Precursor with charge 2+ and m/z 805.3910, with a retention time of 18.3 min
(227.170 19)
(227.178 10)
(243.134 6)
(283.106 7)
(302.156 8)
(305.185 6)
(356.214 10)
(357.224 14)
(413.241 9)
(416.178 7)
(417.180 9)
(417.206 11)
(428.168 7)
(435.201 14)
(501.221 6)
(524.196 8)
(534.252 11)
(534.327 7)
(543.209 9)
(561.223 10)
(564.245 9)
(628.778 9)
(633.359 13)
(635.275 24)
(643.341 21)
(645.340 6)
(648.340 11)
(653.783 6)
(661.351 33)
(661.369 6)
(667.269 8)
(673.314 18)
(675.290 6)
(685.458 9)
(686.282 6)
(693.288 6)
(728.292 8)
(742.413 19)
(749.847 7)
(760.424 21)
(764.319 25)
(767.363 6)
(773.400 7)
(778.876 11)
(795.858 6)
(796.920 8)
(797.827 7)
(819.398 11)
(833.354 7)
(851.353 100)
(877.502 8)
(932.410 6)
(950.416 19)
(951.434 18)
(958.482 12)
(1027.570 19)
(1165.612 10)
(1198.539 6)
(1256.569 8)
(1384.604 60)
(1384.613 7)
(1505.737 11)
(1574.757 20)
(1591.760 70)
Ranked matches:
- LLEGTFVSEAEC[Carbamidomethyl]VR	strong
Modified residues: carbamidomethylation on C12 | Formula: C69H112N18O24S | Precursor mass error: -8.9 ppm | Share of listed intensity explained: 19% | Bond coverage: 5 of 13 | Protein's organism: Saccharomyces cerevisiae
Peak identities: 227.178 (b2), 356.214 (b3), 413.241 (b4), 661.351 (b6), 760.424 (b7), 833.354 (y7-NH3), 417.180 (y7-NH3++), 932.410 (y8-NH3), 643.341 (b6-H2O), 742.413 (b7-H2O), 958.482 (b9-H2O), 633.359 (a6)

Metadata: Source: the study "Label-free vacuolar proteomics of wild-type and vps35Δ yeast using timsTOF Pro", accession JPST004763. Species of origin: Saccharomyces cerevisiae. Protein cleavage by trypsin. Measurements were performed with timsTOF Pro as the instrument.